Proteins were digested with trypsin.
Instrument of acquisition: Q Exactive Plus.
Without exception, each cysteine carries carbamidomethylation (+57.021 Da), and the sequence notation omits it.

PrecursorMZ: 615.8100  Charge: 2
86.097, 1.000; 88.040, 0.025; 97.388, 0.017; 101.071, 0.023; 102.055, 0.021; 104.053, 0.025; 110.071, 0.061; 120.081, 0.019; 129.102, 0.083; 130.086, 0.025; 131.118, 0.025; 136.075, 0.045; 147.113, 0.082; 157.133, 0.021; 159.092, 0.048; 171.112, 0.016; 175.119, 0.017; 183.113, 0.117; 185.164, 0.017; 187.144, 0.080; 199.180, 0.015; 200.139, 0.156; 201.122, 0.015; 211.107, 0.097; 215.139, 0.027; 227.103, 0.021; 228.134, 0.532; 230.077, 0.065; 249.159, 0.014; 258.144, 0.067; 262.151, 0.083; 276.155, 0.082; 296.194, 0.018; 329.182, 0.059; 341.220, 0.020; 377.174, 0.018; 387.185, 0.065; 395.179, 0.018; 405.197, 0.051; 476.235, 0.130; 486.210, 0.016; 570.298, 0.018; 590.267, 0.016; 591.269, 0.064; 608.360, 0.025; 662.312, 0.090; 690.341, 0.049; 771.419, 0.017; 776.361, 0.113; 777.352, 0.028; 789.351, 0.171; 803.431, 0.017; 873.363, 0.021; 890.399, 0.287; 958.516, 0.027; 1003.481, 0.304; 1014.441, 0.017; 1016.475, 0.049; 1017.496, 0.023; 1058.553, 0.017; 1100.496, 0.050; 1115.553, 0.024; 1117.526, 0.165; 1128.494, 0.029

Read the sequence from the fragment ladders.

The precursor, m/z 615.8100 with charge state 2+, has neutral mass 1229.605 Da.

For the y series, read from the C-terminus and start from water plus a proton (19.018):
y1 147.113: +128.095 = K
y2 276.155: +129.042 = E
y3 405.197: +129.042 = E
y4 476.235: +71.038 = A
y5 662.312: +186.077 = W
y6 776.361: +114.049 = N
y7 890.399: +114.038 = N
y8 1003.481: +113.082 = L/I
y9 1117.526: +114.045 = N
Taking the last y ion from MH+ leaves 113.09 = L/I

With a proton (1.007) as the starting point, the b ladder from the N-terminus reads:
b2 228.134: +227.127 = possibly A + R, or L/I + N, or Q + V (order not shown)
b3 341.220: +113.086 = L/I

The spectrum is assigned to ININNWAEEK, calculated mass 1229.604 Da. These steps cannot tell L from I.

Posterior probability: 99%
Ions assigned:
- 86.097: immonium L/I
- 102.055: immonium E
- 129.102: y1-H2O
- 130.086: y1-NH3
- 147.113: y1
- 159.092: immonium W
- 200.139: a2
- 211.107: b2-NH3
- 228.134: b2
- 258.144: y2-H2O
- 276.155: y2
- 341.220: b3
- 387.185: y3-H2O
- 405.197: y3
- 476.235: y4
- 486.210: internal NNWA
- 662.312: y5
- 776.361: y6
- 890.399: y7
- 1003.481: y8
- 1100.496: y9-NH3
- 1117.526: y9